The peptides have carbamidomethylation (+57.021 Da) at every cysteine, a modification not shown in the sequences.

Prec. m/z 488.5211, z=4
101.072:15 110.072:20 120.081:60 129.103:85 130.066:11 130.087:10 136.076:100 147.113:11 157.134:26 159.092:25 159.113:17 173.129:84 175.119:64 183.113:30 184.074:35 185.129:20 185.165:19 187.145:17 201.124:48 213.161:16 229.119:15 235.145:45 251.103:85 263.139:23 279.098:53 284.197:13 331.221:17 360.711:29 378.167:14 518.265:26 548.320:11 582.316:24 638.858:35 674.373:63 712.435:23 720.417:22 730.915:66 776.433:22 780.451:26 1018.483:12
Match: LDYVLALKAEDFLERR
Chance of being right: 99%
Modified residues: none
Monoisotopic mass: 1950.0575 Da
Precursor error: -1.1 ppm
Protein: 40S ribosomal protein S9 (un-16, Q7SDY7)
Location: 91-106
Organism: Neurospora crassa
Fragment assignments: 120.08 immonium F, 136.08 immonium Y, 157.13 int LA-CO, 175.12 y1, 185.13 int LA, 185.17 int VL-CO, 201.12 a2, 213.16 int VL, 229.12 b2, 235.15 int YV-CO, 251.10 int DY-CO, 263.14 int YV, 279.10 int DY, 284.20 int VLA, 331.22 y2, 360.71 y5^2, 378.17 int DYV, 518.27 y8^2, 582.32 y9^2, 638.86 y10^2, 674.37 y11^2, 720.42 y5, 730.92 y12^2, 780.45 y13^2

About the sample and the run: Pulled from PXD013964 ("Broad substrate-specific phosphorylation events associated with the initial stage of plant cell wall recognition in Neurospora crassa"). Organism: Neurospora crassa. Sample conditions: strain: FGSC 2489; genotype: wild type; medium: Vogel's salts, pre-grown on 2% sucrose; treatment: D-xylose; dose: 2 mM; time: 2 minute. Enzyme used for proteolysis: trypsin. The data come from Q Exactive.